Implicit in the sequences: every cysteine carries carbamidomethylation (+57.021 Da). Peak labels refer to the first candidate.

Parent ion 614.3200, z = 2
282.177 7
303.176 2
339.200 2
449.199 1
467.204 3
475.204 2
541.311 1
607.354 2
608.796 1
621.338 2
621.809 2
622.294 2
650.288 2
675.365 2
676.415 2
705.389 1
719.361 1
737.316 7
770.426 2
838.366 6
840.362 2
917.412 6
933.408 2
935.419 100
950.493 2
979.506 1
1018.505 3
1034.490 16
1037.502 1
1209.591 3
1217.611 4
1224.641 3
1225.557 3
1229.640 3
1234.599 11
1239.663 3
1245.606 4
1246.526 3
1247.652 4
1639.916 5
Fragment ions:
y6: 770.426
y5: 607.354
Call: IGEGTYGIVYR
Conf.: possible, 60%
Precursor neutral mass: 1226.625 Da

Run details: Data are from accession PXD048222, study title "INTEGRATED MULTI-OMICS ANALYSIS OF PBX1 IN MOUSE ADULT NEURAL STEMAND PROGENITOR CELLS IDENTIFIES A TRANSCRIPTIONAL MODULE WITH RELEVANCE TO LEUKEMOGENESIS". Organism: Mus musculus. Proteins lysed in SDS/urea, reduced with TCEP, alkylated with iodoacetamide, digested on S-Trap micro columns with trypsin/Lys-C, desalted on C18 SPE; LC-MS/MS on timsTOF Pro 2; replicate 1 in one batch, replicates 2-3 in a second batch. Protease for the digest: trypsin. Spectra from timsTOF Pro 2. The software merged each recognised isotope cluster into one peak at charge 1.